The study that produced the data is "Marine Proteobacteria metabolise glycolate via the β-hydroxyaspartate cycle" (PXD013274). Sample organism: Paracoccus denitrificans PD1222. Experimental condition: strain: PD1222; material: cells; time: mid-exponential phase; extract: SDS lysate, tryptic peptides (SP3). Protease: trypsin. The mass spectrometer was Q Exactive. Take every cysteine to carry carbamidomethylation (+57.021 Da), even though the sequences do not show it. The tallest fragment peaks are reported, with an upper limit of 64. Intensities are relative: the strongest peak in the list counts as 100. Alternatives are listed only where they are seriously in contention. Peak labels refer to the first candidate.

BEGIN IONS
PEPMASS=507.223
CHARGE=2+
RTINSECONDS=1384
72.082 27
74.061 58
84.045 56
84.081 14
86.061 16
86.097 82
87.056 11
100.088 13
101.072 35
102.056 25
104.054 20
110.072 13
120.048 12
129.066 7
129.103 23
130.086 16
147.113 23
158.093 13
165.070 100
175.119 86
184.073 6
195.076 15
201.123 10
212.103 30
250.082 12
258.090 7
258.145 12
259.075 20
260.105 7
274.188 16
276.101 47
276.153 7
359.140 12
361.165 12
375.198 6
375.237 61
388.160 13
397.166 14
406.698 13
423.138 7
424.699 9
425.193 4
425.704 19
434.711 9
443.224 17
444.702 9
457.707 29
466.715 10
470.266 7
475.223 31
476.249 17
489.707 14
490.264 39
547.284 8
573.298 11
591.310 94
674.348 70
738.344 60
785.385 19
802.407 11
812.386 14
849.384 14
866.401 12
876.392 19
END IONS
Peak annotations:
72.08  Imm-V
74.06  Imm-T
84.05  Imm-Q-NH3
101.07  Imm-Q
104.05  Imm-M
120.05  a1
158.09  y1-NH3
175.12  y1
212.10  b2-CH4SO
258.09  b2-H2O
259.08  b2-NH3
274.19  y2
276.10  b2
359.14  b3-CH4SO
361.17  y6-NH3^2
375.24  y3
423.14  b3
424.70  y7-H2O^2
425.19  y7-NH3^2
475.22  parent-CH4SO^2
490.26  y4
573.30  y5-H2O
591.31  y5
674.35  y6-CH4SO
738.34  y6
802.41  y7-CH4SO
849.38  y7-NH3
866.40  y7
ID: M[Oxidation]QM[Oxidation]TDTVR
Confidence: 0.99
Molecular formula: C38H68N12O16S2 | Monoisotopic mass: 1012.4318 Da | Explained intensity: 57% | Bonds covered: 7 of 7 | Source protein: fructose-bisphosphate aldolase (Pden_1920, A1B3C0) | Observed mass: 1012.431 Da